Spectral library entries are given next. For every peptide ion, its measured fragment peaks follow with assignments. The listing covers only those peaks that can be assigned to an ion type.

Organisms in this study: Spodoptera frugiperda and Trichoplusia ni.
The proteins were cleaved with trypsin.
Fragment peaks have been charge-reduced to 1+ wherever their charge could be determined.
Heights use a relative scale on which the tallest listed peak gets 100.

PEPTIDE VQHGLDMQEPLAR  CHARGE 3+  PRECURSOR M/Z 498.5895
110.072 : 47% (immonium H)
158.092 : 9% (y1-NH3+)
175.119 : 45% (y1+)
228.650 : 21% (y4++)
246.156 : 15% (y2+)
359.240 : 15% (y3+)
365.192 : 9% (b3+)
423.197 : 25% (HGLD internal)
439.263 : 11% (y4-NH3+)
456.293 : 100% (y4+)
585.335 : 25% (y5+)
650.331 : 34% (b6+)
713.395 : 9% (y6+)
Estimated probability: 0.99

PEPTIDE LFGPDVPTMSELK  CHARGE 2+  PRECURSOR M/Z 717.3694
120.081 : 57% (immonium F)
129.102 : 13% (y1-H2O+)
130.086 : 8% (y1-NH3+)
147.113 : 16% (y1+)
233.165 : 46% (a2+)
260.197 : 9% (y2+)
261.159 : 13% (b2+)
270.108 : 49% (GPD internal)
312.154 : 8% (PDV internal)
369.176 : 8% (GPDV internal)
417.178 : 8% (FGPD internal)
476.271 : 9% (y4+)
546.222 : 11% (PTMSE internal)
607.311 : 8% (y5+)
652.316 : 9% (y12-NH3++)
659.307 : 9% (PTMSEL internal)
805.411 : 100% (y7+)
904.478 : 13% (y8+)
1019.504 : 8% (y9+)
1116.556 : 10% (y10+)
1173.580 : 19% (y11+)
Estimated probability: 0.99

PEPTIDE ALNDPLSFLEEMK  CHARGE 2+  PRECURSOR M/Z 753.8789
120.081 : 73% (immonium F)
129.102 : 20% (y1-H2O+)
130.086 : 11% (y1-NH3+)
147.113 : 17% (y1+)
157.134 : 100% (a2+)
183.149 : 24% (PL-CO internal)
185.129 : 43% (b2+)
201.124 : 5% (LS internal)
202.082 : 8% (ND-CO internal)
211.144 : 13% (PL internal)
213.087 : 4% (DP internal)
228.135 : 7% (LN internal)
230.077 : 17% (ND internal)
235.108 : 4% (SF internal)
243.135 : 6% (LE internal)
259.092 : 4% (EE internal)
261.160 : 4% (FL internal)
280.164 : 5% (PLS-H2O internal)
298.177 : 9% (PLS internal)
299.172 : 10% (b3+)
327.130 : 6% (NDP internal)
343.161 : 6% (LND internal)
372.178 : 9% (LEE internal)
389.186 : 10% (y3-H2O+)
397.171 : 4% (b4-NH3+)
407.196 : 5% (y3+)
414.199 : 10% (b4+)
445.244 : 6% (PLSF internal)
519.242 : 4% (FLEE internal)
536.237 : 16% (y4+)
558.331 : 5% (PLSFL internal)
649.323 : 18% (y5+)
687.374 : 5% (PLSFLE internal)
796.390 : 15% (y6+)
883.422 : 36% (y7+)
996.507 : 11% (y8+)
1093.560 : 62% (y9+)
1322.634 : 5% (y11+)
Estimated probability: 0.99

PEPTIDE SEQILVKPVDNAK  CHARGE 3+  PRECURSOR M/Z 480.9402
129.102 : 100% (y1-H2O+)
130.086 : 17% (y1-NH3+)
147.113 : 26% (y1+)
169.134 : 8% (PV-CO internal)
189.087 : 63% (a2+)
197.129 : 17% (PV internal)
199.071 : 3% (b2-H2O+)
199.180 : 13% (IL-CO internal)
214.155 : 22% (QI-CO internal)
217.082 : 28% (b2+)
218.150 : 7% (y2+)
227.175 : 10% (IL internal)
228.170 : 9% (VK internal)
240.098 : 6% (EQ-H2O internal)
242.150 : 11% (QI internal)
258.109 : 9% (EQ internal)
312.155 : 6% (PVD internal)
327.130 : 3% (b3-H2O+)
332.193 : 11% (y3+)
345.140 : 13% (b3+)
353.182 : 6% (EQI-H2O internal)
355.234 : 6% (QIL internal)
371.193 : 7% (EQI internal)
426.198 : 6% (PVDN internal)
447.220 : 12% (y4+)
458.226 : 4% (b4+)
497.235 : 9% (PVDNA internal)
546.288 : 7% (y5+)
625.329 : 6% (y6-H2O+)
626.318 : 8% (y6-NH3+)
643.341 : 94% (y6+)
754.413 : 7% (y7-NH3+)
771.435 : 34% (y7+)
870.500 : 15% (y8+)
983.589 : 17% (y9+)
1096.675 : 7% (y10+)
1206.711 : 13% (y11-H2O+)
Estimated probability: 0.99

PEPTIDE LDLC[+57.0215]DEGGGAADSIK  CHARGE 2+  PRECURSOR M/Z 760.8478
129.102 : 46% (y1-H2O+)
130.086 : 22% (y1-NH3+)
133.043 : 49% (immonium C(cam))
147.113 : 48% (y1+)
201.123 : 54% (a2+)
229.118 : 86% (b2+)
243.109 : 5% (GGGA internal)
245.076 : 8% (DE internal)
246.125 : 11% (LC[+57.0215]-CO internal)
260.197 : 15% (y2+)
274.123 : 25% (LC[+57.0215] internal)
276.065 : 41% (C[+57.0215]D internal)
314.206 : 5% (a3+)
342.201 : 25% (b3+)
347.229 : 46% (y3+)
387.187 : 13% (ADSI internal)
389.148 : 30% (DLC[+57.0215] internal)
405.107 : 17% (C[+57.0215]DE internal)
462.256 : 28% (y4+)
533.293 : 29% (y5+)
604.330 : 11% (y6+)
661.353 : 22% (y7+)
718.373 : 32% (y8+)
757.383 : 4% (y9-H2O+)
775.394 : 100% (y9+)
886.425 : 22% (y10-H2O+)
904.436 : 57% (y10+)
1001.452 : 10% (y11-H2O+)
1019.463 : 86% (y11+)
1161.479 : 6% (y12-H2O+)
1162.476 : 8% (y12-NH3+)
1179.495 : 58% (y12+)
1292.581 : 8% (y13+)
1407.602 : 8% (y14+)
Estimated probability: 0.99

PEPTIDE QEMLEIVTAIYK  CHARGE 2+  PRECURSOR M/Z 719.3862
129.102 : 67% (y1-H2O+)
130.086 : 32% (y1-NH3+)
136.076 : 64% (immonium Y)
147.113 : 66% (y1+)
201.123 : 16% (VT internal)
215.139 : 22% (LE-CO internal)
230.113 : 53% (a2+)
240.097 : 53% (b2-H2O+)
241.081 : 31% (b2-NH3+)
243.133 : 42% (LE internal)
258.108 : 74% (b2+)
286.176 : 19% (TAI internal)
310.175 : 100% (y2+)
371.138 : 26% (b3-H2O+)
372.121 : 64% (b3-NH3+)
374.173 : 19% (EML internal)
385.245 : 25% (IVTA internal)
389.147 : 38% (b3+)
423.260 : 30% (y3+)
485.203 : 20% (b4-NH3+)
494.297 : 30% (y4+)
595.344 : 42% (y5+)
613.263 : 23% (b5-H2O+)
694.413 : 42% (y6+)
726.346 : 26% (b6-H2O+)
807.498 : 40% (y7+)
825.415 : 17% (b7-H2O+)
926.468 : 16% (b8-H2O+)
936.541 : 48% (y8+)
997.506 : 18% (b9-H2O+)
1049.618 : 18% (y9+)
1180.661 : 18% (y10+)
Estimated probability: 0.99